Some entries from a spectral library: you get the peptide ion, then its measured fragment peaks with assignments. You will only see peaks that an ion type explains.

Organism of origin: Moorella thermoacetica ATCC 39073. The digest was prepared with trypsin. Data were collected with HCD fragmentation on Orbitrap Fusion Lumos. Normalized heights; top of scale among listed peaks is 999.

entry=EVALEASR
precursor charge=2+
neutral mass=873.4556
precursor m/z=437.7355
# m/z  height  annotation
175.119  999  y1
575.316  579  y5
646.353  470  y6
229.118  258  b2
158.093  214  y1-NH3
201.123  95  a2
462.231  67  y4
628.341  56  y6-H2O
270.109  46  EAS-H2O internal
300.155  34  b3
333.191  32  y3
288.120  31  EAS internal
558.292  31  y5-NH3
272.161  30  a3
157.109  28  y1-H2O
557.305  24  y5-H2O
//
Confidence in the match: strong, 95%

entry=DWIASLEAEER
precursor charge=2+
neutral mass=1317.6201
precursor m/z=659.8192
# m/z  height  annotation
302.114  999  b2
274.119  597  a2
175.119  595  y1
904.436  573  y8
833.403  370  y7
1017.521  190  y9
304.160  158  y2
504.241  143  y4
//
Confidence in the match: very strong, 99%

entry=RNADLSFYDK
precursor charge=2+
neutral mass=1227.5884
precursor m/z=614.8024
# m/z  height  annotation
804.402  999  b7
136.076  884  Imm-Y
457.214  804  b4
262.140  793  y2
147.113  763  y1
129.102  745  y1-H2O
657.331  691  b6
776.405  674  a7
130.087  550  y1-NH3
1082.496  547  b9
939.475  520  a8
120.081  395  Imm-F
639.323  376  b6-H2O
967.469  353  b8
425.204  311  y3
//
Confidence in the match: very strong, 99%